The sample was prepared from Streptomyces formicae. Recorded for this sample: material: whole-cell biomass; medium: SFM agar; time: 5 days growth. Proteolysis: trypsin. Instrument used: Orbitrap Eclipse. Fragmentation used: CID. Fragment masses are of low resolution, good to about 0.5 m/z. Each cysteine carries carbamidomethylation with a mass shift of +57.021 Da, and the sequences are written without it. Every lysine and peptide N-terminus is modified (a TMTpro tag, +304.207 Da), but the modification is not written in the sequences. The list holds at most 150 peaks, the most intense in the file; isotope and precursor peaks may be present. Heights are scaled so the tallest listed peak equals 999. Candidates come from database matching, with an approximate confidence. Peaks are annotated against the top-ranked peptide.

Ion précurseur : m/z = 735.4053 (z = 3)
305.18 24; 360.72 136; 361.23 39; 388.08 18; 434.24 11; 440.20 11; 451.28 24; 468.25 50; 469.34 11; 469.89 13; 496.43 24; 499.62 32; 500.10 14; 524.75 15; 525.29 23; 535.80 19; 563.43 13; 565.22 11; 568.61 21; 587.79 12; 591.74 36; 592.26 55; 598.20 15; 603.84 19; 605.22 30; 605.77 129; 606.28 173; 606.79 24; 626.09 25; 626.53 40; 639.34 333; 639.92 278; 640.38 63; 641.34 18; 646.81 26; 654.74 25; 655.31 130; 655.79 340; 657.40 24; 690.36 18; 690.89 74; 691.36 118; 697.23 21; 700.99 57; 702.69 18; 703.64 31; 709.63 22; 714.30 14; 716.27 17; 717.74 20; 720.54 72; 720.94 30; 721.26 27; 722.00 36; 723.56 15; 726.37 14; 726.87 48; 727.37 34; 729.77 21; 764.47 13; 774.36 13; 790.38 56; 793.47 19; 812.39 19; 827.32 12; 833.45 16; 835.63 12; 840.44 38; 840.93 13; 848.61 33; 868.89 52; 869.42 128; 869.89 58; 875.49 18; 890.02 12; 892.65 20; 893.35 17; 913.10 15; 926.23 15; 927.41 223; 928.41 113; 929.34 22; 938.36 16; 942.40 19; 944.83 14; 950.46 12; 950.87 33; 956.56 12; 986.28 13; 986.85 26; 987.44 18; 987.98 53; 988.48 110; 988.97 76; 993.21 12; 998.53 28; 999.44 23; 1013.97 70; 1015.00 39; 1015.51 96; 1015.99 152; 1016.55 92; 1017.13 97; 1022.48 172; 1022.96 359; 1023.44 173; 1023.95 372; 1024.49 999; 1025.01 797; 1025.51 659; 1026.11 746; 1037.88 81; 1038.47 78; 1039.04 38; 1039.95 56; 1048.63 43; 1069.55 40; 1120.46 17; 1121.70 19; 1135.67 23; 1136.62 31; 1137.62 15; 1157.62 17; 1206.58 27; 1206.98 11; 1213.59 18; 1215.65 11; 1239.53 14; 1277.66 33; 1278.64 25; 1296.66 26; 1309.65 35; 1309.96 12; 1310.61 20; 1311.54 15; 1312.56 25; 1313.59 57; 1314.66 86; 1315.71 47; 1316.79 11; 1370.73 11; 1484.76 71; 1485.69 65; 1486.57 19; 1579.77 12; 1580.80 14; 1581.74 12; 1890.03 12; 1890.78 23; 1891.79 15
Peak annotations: y3 at 720.54, y3²⁺ at 360.72, y5 at 892.65, y6²⁺ at 496.43, y7 at 1048.63, y8 at 1135.67, y8²⁺ at 568.61, y9 at 1206.58, y10 at 1277.66, y10²⁺ at 639.34, y13²⁺ at 840.44, y14²⁺ at 869.42, b1 at 468.25, b2 at 525.29, b3 at 626.53, b5 at 927.41, b6 at 998.53, b7 at 1069.55, b10 at 1312.56, b12 at 1484.76, b14²⁺ at 1015.99, b1 isotope at 469.34, b5 isotope at 928.41, b6 isotope at 999.44, y10 isotope at 1278.64, b12 isotope at 1485.69
Candidate sequences:
  YGTWDAASGVGDLKR (confidence 90%)
Mods: only the fixed ones
Theoretical neutral mass: 2203.1883 Da
Precursor mass error: +2.6 ppm
Matched intensity: 17%
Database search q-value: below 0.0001
Source protein: D-alanyl-D-alanine carboxypeptidase (KY5_2768c, A0A291Q8D9)
Location: 70-84
Precursor neutral mass: 2203.194 Da
Order not shown by the fragments: W4-D5, G11-D12, L13-K14